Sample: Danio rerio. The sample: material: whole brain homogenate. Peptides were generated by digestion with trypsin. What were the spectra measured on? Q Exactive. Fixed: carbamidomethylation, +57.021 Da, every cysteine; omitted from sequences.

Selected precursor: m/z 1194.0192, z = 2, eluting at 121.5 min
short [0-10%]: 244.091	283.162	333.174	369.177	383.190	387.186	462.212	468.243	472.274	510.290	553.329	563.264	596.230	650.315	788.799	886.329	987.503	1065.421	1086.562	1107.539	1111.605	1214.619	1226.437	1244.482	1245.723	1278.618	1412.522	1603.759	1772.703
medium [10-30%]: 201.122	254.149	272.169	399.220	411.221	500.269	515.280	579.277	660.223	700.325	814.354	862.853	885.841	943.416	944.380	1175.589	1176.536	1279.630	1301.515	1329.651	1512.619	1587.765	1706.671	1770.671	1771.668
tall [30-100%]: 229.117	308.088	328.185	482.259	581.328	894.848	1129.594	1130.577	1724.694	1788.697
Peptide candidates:
1) DLVATVPDM(+15.99)QGDGEENHTEGEK, very strong, 99%
Modifications: oxidation on M9
Elemental formula: C96H151N27O42S
Calculated monoisotopic mass: 2386.0231 Da
Explained intensity: 59%
Bond coverage: 14 of 21
Protein: Dr1-associated corepressor (drap1, F1R8S0)
Organism: Danio rerio
Neutral mass: 2386.024 Da
Residues whose order the peaks leave open: D1-L2, P7-D8, M9-Q10, D12-E14, G20-K22
Marked peaks: y(16) at 1788.697, b(5)-H2O at 482.259, y(16)-CH4SO at 1724.694, y(16)++ at 894.848, b(3) at 328.185, b(2) at 229.117, b(6)-H2O at 581.328, b(5) at 500.269, y(16)-CH4SO++ at 862.853, b(4) at 399.220, y(16)-NH3 at 1771.668, a(2) at 201.122, y(12) at 1301.515, y(16)-H2O++ at 885.841, y(17)++ at 944.380, int(PDM(+15.99)QGD) at 660.223, y(8) at 943.416, y(14)-CH4SO at 1512.619, y(7) at 814.354, y(6) at 700.325, y(16)-H2O at 1770.671, int(EN) at 244.091, y(5) at 563.264, y(4) at 462.212, y(14)++ at 788.799, a(5) at 472.274, y(3) at 333.174, y(11) at 1244.482, y(16)-NH3++ at 886.329